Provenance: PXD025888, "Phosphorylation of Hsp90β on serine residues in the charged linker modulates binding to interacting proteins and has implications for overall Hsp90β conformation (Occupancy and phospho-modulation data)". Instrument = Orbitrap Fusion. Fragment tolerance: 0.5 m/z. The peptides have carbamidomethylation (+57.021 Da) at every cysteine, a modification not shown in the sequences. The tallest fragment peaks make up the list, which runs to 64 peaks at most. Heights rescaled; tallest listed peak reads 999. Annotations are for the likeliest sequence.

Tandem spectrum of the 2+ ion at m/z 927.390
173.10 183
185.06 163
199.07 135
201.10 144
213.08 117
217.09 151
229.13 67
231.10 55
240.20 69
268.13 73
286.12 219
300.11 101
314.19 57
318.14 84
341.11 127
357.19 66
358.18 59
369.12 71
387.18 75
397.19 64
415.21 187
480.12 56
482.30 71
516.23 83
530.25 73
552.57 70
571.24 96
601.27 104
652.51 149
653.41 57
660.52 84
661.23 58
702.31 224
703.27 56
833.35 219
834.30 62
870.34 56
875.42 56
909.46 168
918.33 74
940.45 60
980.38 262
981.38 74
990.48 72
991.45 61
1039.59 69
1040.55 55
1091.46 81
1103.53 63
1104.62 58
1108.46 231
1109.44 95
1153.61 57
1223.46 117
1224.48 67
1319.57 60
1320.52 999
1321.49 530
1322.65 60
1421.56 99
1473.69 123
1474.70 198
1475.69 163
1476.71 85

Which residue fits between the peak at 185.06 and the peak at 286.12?
Taking the difference yields 101.06, in agreement with threonine (T), residue mass 101.05.

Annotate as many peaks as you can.
185.06 y1+; 199.07 b2-H2O+; 217.09 b2+; 268.13 y2-H2O+; 286.12 y2+; 397.19 y3-H2O+; 415.21 y3+; 516.23 b5-H2O+; 530.25 y4+; 601.27 y5+; 702.31 y6+; 703.27 y6+ M+1; 833.35 y7+; 834.30 y7+ M+1; 918.33 precursor-H2O++; 980.38 y8+; 981.38 y8+ M+1; 1091.46 y9-NH3+; 1108.46 y9+; 1109.44 y9+ M+1; 1223.46 y10+; 1224.48 y10+ M+1; 1320.52 y11+; 1321.49 y11+ M+1; 1421.56 y12+

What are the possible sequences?
ESSETPDQFMTADETR[Label:13C(6)15N(4)]
Probability: 99%

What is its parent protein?
CD44 antigen (CD44, P16070), residues 716 to 731.

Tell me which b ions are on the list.
b2.